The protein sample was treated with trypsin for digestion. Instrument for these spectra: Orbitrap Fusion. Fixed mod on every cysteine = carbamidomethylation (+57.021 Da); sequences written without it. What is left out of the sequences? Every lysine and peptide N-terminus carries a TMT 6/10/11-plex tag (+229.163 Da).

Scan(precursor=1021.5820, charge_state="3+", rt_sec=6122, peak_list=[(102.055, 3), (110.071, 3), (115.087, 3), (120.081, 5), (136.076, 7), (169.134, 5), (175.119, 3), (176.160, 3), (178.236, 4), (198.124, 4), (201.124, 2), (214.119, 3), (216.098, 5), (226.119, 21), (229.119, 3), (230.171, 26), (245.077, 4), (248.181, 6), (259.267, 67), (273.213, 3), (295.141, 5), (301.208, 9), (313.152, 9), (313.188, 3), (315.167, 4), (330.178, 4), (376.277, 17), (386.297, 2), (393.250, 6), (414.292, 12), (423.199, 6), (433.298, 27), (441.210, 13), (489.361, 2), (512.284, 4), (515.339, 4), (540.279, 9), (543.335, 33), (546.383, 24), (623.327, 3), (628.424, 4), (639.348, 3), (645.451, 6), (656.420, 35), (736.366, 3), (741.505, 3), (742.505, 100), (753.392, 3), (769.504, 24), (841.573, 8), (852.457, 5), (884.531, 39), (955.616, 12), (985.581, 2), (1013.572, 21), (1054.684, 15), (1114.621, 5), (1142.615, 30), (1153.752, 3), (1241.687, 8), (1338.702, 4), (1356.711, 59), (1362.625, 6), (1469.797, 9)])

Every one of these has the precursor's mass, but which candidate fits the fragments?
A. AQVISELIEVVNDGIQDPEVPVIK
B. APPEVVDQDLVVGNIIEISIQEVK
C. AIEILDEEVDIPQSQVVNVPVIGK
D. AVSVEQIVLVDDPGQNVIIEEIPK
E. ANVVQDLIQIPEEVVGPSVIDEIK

C - AIEILDEEVDIPQSQVVNVPVIGK.

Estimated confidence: 0.99
Fragment ions:
376.277,y1
433.298,y2
546.383,y3
645.451,y4
742.505,y5
841.573,y6
955.616,y7
1054.684,y8
1153.752,y9
301.208,b1
414.292,b2
543.335,b3
656.420,b4
769.504,b5
884.531,b6
1013.572,b7
1142.615,b8
1241.687,b9
1356.711,b10
1469.797,b11
628.424,y4-NH3
1338.702,b10-H2O
273.213,a1
386.297,a2
515.339,a3
741.505,a5
985.581,a7
1114.621,a8
198.124,int. PQ-CO
201.124,int. LD-CO
214.119,int. VN
216.098,int. QS
226.119,int. PQ
229.119,int. LD
245.077,int. DE
295.141,int. PQS-H2O
313.152,int. PQS
313.188,int. VVN
315.167,int. SQV
441.210,int. PQSQ
540.279,int. PQSQV
639.348,int. PQSQVV
102.055,Imm-E
230.171,tag ion